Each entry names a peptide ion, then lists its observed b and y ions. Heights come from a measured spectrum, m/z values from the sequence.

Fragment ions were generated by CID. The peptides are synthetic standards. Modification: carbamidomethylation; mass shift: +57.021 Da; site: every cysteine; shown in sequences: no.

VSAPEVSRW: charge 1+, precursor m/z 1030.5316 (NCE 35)
| 361.198 | 40 | y2
| 448.230 | 20 | y3
| 484.240 | 20 | b5
| 547.299 | 160 | y4
| 583.309 | 20 | b6
| 773.394 | 90 | y6
| 826.442 | 250 | b8
| 844.431 | 999 | y7
| 931.463 | 10 | y8

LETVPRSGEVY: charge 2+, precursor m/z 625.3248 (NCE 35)
| 182.081 | 38 | y1
| 243.134 | 141 | b2
| 281.150 | 51 | y2
| 344.182 | 102 | b3
| 355.677 | 13 | y6^2
| 392.222 | 13 | b7^2
| 404.203 | 51 | y7^2
| 410.192 | 13 | y3
| 443.250 | 128 | b4
| 453.738 | 64 | y8^2
| 467.214 | 26 | y4
| 485.254 | 90 | b9^2
| 504.261 | 64 | y9^2
| 534.788 | 563 | b10^2
| 540.303 | 26 | b5
| 554.246 | 90 | y5
| 568.783 | 77 | y10^2
| 696.404 | 51 | b6
| 710.347 | 38 | y6
| 783.436 | 38 | b7
| 807.400 | 999 | y7
| 840.457 | 26 | b8
| 906.468 | 90 | y8
| 969.500 | 141 | b9
| 1007.516 | 435 | y9
| 1068.568 | 141 | b10

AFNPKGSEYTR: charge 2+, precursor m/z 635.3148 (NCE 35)
| 219.113 | 60 | b2
| 333.156 | 60 | b3
| 420.714 | 160 | y7^2
| 439.230 | 110 | y3
| 469.241 | 420 | y8^2
| 526.262 | 400 | y9^2
| 558.303 | 10 | b5
| 568.273 | 30 | y4
| 599.796 | 120 | y10^2
| 615.325 | 20 | b6
| 655.305 | 80 | y5
| 702.357 | 10 | b7
| 712.326 | 699 | y6
| 831.400 | 70 | b8
| 840.421 | 90 | y7
| 937.474 | 999 | y8
| 994.463 | 10 | b9
| 1051.517 | 90 | y9
| 1095.510 | 20 | b10

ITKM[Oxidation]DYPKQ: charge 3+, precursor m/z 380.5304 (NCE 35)
| 147.076 | 20 | y1
| 186.616 | 20 | y3^2
| 215.139 | 50 | b2
| 268.147 | 10 | y4^2
| 303.152 | 150 | b5^2
| 343.234 | 20 | b3
| 372.224 | 400 | y3
| 399.179 | 20 | y6^2
| 433.210 | 30 | b7^2
| 463.226 | 569 | y7^2
| 490.269 | 10 | b4
| 497.257 | 80 | b8^2
| 513.750 | 999 | y8^2
| 535.287 | 50 | y4
| 605.296 | 30 | b5
| 768.360 | 20 | b6

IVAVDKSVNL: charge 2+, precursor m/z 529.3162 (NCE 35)
| 213.160 | 290 | b2
| 246.145 | 80 | y2
| 284.197 | 120 | b3
| 345.213 | 20 | y3
| 357.213 | 20 | b7^2
| 383.265 | 120 | b4
| 423.240 | 50 | y8^2
| 432.245 | 20 | y4
| 463.769 | 420 | b9^2
| 472.774 | 150 | y9^2
| 498.292 | 60 | b5
| 560.340 | 30 | y5
| 626.387 | 20 | b6
| 675.367 | 220 | y6
| 713.419 | 30 | b7
| 774.436 | 170 | y7
| 812.488 | 190 | b8
| 845.473 | 999 | y8
| 926.531 | 40 | b9
| 944.541 | 20 | y9

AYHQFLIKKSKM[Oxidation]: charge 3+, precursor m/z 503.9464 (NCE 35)
| 166.053 | 27 | y1
| 235.108 | 27 | b2
| 255.141 | 13 | y4^2
| 319.189 | 27 | y5^2
| 372.167 | 67 | b3
| 375.731 | 40 | y6^2
| 381.180 | 40 | y3
| 432.273 | 27 | y7^2
| 509.275 | 40 | y4
| 565.329 | 27 | b9^2
| 569.836 | 256 | y9^2
| 608.846 | 40 | b10^2
| 637.370 | 94 | y5
| 638.366 | 999 | y10^2
| 647.294 | 27 | b5
| 672.893 | 229 | b11^2
| 719.897 | 40 | y11^2
| 750.454 | 27 | y6
| 760.378 | 67 | b6
| 873.462 | 40 | b7

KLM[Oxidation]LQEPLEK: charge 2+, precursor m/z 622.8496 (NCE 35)
| 242.186 | 70 | b2
| 276.155 | 120 | y2
| 308.171 | 10 | y5^2
| 372.200 | 40 | y6^2
| 389.239 | 100 | y3
| 428.742 | 50 | y7^2
| 485.276 | 30 | b8^2
| 486.292 | 999 | y4
| 502.306 | 130 | b4
| 549.797 | 80 | b9^2
| 558.802 | 140 | y9^2
| 615.335 | 180 | y5
| 630.364 | 40 | b5
| 743.393 | 240 | y6
| 759.407 | 619 | b6
| 856.460 | 460 | b7
| 969.544 | 310 | b8
| 1003.513 | 400 | y8
| 1098.586 | 400 | b9
| 1116.597 | 440 | y9

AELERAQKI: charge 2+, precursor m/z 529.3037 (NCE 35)
| 201.087 | 274 | b2
| 260.197 | 246 | y2
| 314.171 | 82 | b3
| 335.680 | 14 | b6^2
| 372.722 | 96 | y6^2
| 388.255 | 14 | y3
| 399.709 | 27 | b7^2
| 429.264 | 835 | y7^2
| 443.214 | 68 | b4
| 459.293 | 55 | y4
| 463.756 | 260 | b8^2
| 493.785 | 96 | y8^2
| 599.315 | 137 | b5
| 615.394 | 192 | y5
| 670.352 | 178 | b6
| 744.436 | 219 | y6
| 798.410 | 999 | b7
| 857.520 | 260 | y7
| 926.505 | 82 | b8

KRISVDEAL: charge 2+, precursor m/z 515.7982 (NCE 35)
| 203.139 | 90 | y2
| 285.203 | 50 | b2
| 292.698 | 10 | b5^2
| 332.182 | 80 | y3
| 350.211 | 330 | b6^2
| 398.287 | 40 | b3
| 414.732 | 250 | b7^2
| 447.209 | 30 | y4
| 450.251 | 999 | b8^2
| 451.751 | 20 | y8^2
| 485.319 | 50 | b4
| 584.388 | 170 | b5
| 699.415 | 629 | b6
| 746.393 | 30 | y7
| 828.457 | 220 | b7
| 899.495 | 120 | b8
| 902.494 | 30 | y8

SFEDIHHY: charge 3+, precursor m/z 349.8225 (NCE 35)
| 182.081 | 60 | y1
| 228.603 | 20 | y3^2
| 235.108 | 200 | b2
| 285.145 | 679 | y4^2
| 319.140 | 30 | y2
| 342.659 | 20 | y5^2
| 407.180 | 999 | y6^2
| 433.693 | 70 | b7^2
| 456.199 | 40 | y3
| 479.177 | 130 | b4
| 480.714 | 270 | y7^2
| 684.310 | 10 | y5

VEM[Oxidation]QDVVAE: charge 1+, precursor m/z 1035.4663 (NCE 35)
| 376.154 | 30 | b3
| 504.212 | 30 | b4
| 619.239 | 100 | b5
| 660.320 | 30 | y6
| 718.308 | 470 | b6
| 807.355 | 80 | y7
| 817.376 | 999 | b7
| 888.413 | 669 | b8

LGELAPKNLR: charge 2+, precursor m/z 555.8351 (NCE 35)
| 171.113 | 30 | b2
| 175.119 | 30 | y1
| 288.203 | 30 | y2
| 300.155 | 200 | b3
| 314.200 | 120 | y5^2
| 349.719 | 50 | y6^2
| 402.246 | 40 | y3
| 406.261 | 170 | y7^2
| 412.237 | 10 | b8^2
| 413.239 | 60 | b4
| 468.779 | 20 | b9^2
| 470.782 | 100 | y8^2
| 484.277 | 90 | b5
| 499.293 | 310 | y9^2
| 530.341 | 50 | y4
| 627.394 | 999 | y5
| 698.431 | 420 | y6
| 811.515 | 110 | y7
| 936.551 | 30 | b9
| 940.557 | 20 | y8

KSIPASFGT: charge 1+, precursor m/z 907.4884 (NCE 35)
| 411.187 | 20 | y4
| 497.308 | 40 | b5
| 579.277 | 999 | y6
| 584.340 | 60 | b6
| 692.361 | 140 | y7
| 731.409 | 190 | b7
| 779.393 | 20 | y8
| 788.430 | 110 | b8

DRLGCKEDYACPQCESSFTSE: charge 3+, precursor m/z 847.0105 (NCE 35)
| 272.135 | 29 | b2
| 336.140 | 57 | y3
| 385.219 | 43 | b3
| 430.208 | 29 | b7^2
| 442.241 | 29 | b4
| 483.209 | 57 | y4
| 487.722 | 57 | b8^2
| 569.253 | 71 | b9^2
| 570.241 | 71 | y5
| 602.271 | 57 | b5
| 604.772 | 257 | b10^2
| 657.273 | 71 | y6
| 684.787 | 999 | b11^2
| 730.366 | 71 | b6
| 733.314 | 57 | b12^2
| 786.315 | 200 | y7
| 797.343 | 185 | b13^2
| 877.358 | 128 | b14^2
| 941.879 | 300 | b15^2
| 946.346 | 100 | y8
| 969.380 | 29 | y16^2
| 974.436 | 29 | b8
| 985.396 | 214 | b16^2
| 1028.911 | 71 | b17^2
| 1074.404 | 29 | y9
| 1077.906 | 29 | y18^2
| 1102.446 | 542 | b18^2
| 1137.499 | 14 | b9
| 1152.970 | 528 | b19^2
| 1171.457 | 414 | y10
| 1196.486 | 200 | b20^2
| 1331.488 | 114 | y11
| 1402.525 | 29 | y12